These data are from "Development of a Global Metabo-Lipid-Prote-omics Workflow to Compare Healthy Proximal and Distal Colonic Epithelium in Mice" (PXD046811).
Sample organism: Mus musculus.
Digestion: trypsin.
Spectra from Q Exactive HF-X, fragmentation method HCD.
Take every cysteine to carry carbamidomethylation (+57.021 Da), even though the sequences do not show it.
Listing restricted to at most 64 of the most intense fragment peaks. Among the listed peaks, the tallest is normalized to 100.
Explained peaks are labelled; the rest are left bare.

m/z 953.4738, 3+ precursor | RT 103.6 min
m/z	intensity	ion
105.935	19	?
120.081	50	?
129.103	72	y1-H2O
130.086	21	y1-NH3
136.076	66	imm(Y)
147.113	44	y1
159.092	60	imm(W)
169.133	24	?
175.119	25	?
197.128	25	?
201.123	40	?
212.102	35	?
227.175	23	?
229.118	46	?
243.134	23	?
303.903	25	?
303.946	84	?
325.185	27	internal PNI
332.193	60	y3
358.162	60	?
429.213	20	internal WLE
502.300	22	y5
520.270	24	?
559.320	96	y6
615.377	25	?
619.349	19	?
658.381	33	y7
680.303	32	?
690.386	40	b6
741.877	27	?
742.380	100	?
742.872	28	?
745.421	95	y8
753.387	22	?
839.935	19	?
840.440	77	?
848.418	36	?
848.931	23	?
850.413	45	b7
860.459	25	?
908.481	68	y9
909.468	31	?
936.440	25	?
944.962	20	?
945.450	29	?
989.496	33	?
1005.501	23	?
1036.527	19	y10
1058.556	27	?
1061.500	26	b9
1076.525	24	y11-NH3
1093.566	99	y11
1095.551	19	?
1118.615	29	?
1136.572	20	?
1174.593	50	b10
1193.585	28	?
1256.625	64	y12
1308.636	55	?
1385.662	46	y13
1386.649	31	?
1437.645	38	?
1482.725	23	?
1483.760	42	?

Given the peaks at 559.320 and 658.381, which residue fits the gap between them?
Spacing 99.061 -> valine (V), residue mass 99.068.

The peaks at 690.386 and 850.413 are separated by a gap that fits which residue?
Spacing 160.027 -> cysteine (C) with carbamidomethylation, residue mass 160.031.

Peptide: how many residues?
Peptide length = 25 residues.

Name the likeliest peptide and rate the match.
AVKDYICPNIWLEYGQYSVGGIGQK
ID confidence: 0.90

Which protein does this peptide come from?
Spliceosome associated factor 3, U4/U6 recycling protein (Sart3, Q9JLI8), residues 177 to 201.

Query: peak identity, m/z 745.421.
That peak, m/z 745.421, is y8: the last 8 residues (SVGGIGQK), charge 1+.

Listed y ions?
y1, y3, y5, y6, y7, y8, y9, y10, y11, y12 and y13.